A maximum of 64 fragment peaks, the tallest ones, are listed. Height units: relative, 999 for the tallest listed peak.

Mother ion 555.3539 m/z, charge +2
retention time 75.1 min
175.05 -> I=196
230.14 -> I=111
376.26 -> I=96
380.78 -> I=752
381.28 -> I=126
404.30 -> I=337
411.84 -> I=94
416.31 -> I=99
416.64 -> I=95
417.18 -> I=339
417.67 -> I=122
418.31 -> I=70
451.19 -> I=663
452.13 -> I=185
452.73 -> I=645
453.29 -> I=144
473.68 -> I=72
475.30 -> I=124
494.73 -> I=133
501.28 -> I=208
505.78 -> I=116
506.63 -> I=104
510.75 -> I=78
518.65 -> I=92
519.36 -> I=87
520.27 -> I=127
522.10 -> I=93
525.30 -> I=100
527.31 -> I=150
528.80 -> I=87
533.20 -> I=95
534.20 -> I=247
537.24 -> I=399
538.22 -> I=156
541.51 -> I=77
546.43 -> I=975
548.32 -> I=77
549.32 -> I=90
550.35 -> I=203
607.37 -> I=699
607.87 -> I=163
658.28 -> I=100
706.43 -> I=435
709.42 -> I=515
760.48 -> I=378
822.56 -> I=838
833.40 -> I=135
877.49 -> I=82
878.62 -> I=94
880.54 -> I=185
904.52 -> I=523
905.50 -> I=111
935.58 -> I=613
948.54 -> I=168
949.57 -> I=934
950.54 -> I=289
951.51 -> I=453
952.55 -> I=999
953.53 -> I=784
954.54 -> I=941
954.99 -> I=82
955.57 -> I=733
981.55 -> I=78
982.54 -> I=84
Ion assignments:
175.05 → y1
376.26 → a1
404.30 → b1
475.30 → b2
706.43 → y6
709.42 → b4
822.56 → b5
935.58 → b6
Rank 1: [TMTpro]-VAAYLLR 0.98
Chemical formula: C46[13C]7H89N11[15N]2O12
Theoretical neutral mass: 1108.6929 Da
Cleavages seen: 5 of 6
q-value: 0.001
Protein: Transcriptional regulator, TetR family (KY5_0851, A0A291Q2B6)
Taxon: Streptomyces formicae
Neutral mass: 1108.693 Da

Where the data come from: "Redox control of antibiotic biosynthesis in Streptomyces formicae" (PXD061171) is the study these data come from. Species sampled: Streptomyces formicae. Recorded for this sample: material: whole-cell biomass; medium: SFM agar; time: 5 days growth. The protease here was trypsin. Precursors were fragmented using CID; instrument: Orbitrap Eclipse. MS2 resolution: low (0.5 m/z tolerance).